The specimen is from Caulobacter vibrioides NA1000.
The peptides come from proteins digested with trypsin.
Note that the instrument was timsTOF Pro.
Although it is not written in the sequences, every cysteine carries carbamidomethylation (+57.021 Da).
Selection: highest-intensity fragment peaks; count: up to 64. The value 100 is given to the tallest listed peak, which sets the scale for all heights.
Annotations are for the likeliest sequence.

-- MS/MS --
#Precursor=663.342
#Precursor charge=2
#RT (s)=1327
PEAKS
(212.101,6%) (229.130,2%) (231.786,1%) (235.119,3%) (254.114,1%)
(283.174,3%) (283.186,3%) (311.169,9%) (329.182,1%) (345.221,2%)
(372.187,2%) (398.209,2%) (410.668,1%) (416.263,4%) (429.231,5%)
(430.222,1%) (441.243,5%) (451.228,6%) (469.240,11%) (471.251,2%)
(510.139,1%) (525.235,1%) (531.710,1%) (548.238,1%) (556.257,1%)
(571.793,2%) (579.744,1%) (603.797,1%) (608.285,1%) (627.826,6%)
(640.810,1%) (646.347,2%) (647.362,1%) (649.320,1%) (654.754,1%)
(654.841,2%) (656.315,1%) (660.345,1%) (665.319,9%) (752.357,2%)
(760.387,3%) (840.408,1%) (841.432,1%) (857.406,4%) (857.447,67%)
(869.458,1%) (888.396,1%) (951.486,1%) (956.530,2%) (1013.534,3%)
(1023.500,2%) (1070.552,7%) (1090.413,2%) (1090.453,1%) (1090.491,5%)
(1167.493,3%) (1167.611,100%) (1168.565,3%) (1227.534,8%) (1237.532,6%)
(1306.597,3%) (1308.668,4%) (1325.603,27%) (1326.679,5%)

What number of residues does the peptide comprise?
Its length is 14 residues.

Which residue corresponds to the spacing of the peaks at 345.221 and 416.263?
Observed difference: 71.042. Matching residue: alanine (A). Residue mass: 71.037.

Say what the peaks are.
internal-PN at 212.101, internal-VPN at 311.169, y3 at 345.221, y7-NH3++ at 372.187, y4 at 416.263, y8++ at 429.231, a6 at 441.243, b6-H2O at 451.228, b6 at 469.240, y13++ at 627.826, y6 at 646.347, precursor-NH3++ at 654.841, y7 at 760.387, y8-NH3 at 840.408, y8 at 857.447, y9 at 956.530, y10 at 1013.534, y11 at 1070.552, y12 at 1167.611

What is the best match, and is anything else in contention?
ASPGGVPNTEAIGR - 99%

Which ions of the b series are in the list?
b6.